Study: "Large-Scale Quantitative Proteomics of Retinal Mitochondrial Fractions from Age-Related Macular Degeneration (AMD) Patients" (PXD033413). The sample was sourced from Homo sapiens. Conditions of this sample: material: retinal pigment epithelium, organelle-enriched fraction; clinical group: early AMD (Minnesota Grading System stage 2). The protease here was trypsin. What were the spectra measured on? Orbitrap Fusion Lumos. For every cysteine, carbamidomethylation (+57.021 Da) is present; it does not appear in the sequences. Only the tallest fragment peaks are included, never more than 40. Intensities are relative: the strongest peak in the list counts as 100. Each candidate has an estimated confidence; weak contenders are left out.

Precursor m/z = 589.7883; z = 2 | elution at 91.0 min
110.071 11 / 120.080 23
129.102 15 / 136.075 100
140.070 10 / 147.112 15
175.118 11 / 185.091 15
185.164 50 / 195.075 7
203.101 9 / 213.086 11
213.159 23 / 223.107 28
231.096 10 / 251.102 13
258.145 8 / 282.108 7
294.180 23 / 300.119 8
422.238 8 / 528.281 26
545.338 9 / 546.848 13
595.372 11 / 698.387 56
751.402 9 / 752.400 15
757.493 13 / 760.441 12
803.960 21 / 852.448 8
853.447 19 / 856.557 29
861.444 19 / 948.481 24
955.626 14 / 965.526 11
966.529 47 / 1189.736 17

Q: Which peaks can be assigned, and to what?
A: 136.08: Y immonium; 698.39: y6; 223.11: int. SY-CO; 528.28: y4; 948.48: y8; 120.08: F immonium; 294.18: y2; 861.44: y7; 129.10: y1-H2O; 147.11: y1; 251.10: int. SY; 213.09: b2-H2O; 231.10: b2; 203.10: a2; 258.15: int. GLS; 300.12: b3-H2O

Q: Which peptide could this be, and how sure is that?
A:
#1 ETSYGLSFFK: 99%

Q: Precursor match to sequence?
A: theoretical_mz=589.7900; error=-3.0 ppm.

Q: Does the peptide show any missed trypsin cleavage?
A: Count: 0.